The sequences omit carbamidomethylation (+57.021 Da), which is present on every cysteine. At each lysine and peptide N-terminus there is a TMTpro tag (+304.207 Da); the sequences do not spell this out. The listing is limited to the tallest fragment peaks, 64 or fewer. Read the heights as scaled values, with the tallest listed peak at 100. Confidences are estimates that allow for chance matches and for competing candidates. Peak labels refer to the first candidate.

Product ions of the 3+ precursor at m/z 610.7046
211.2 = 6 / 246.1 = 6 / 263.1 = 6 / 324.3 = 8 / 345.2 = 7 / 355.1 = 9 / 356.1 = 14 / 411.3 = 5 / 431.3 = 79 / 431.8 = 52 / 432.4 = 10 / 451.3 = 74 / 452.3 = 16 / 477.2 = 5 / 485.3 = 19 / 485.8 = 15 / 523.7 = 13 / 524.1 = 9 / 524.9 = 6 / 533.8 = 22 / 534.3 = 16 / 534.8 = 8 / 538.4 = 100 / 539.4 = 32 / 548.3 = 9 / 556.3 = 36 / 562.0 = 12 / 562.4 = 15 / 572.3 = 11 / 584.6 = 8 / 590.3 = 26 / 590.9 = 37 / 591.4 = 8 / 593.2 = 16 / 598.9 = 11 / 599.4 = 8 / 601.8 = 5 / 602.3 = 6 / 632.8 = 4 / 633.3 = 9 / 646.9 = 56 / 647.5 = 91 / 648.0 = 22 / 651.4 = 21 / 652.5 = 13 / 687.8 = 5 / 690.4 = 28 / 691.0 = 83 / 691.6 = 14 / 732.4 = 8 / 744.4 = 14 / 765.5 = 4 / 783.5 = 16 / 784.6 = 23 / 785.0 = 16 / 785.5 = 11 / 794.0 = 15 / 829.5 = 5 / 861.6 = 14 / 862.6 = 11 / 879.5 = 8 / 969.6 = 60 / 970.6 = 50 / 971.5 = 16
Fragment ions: y2 at 538.4; y5^2+ at 431.3; y1 at 451.3; b5 at 969.6; b8^2+ at 646.9; y2 isotope at 539.4; b9^2+ at 690.4; b7^2+ at 590.3; b6^2+ at 533.8; y3 at 651.4; b5^2+ at 485.3; b4 at 783.5; y1 isotope at 452.3; y5 at 861.6; b4-H2O at 765.5
Top hit: TTYLWPLISK [99%]
Modifications: only the fixed ones; Molecular formula: C76[13C]14H142N14[15N]4O21; Calculated mass: 1829.0948 Da; Mass error: -1.5 ppm; Matched intensity: 42%; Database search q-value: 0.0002; Source protein: Putative membrane protein (KY5_4048, A0A291QC33); Precursor neutral mass: 1829.092 Da

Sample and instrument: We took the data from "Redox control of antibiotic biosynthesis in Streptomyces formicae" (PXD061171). In terms of species, the sample is from Streptomyces formicae. Conditions of this sample: material: whole-cell biomass; medium: SFM agar; time: 5 days growth. Digestion was done with trypsin. Instrument used: Orbitrap Eclipse. Fragmentation used: CID. Fragment m/z values are accurate only to about 0.5.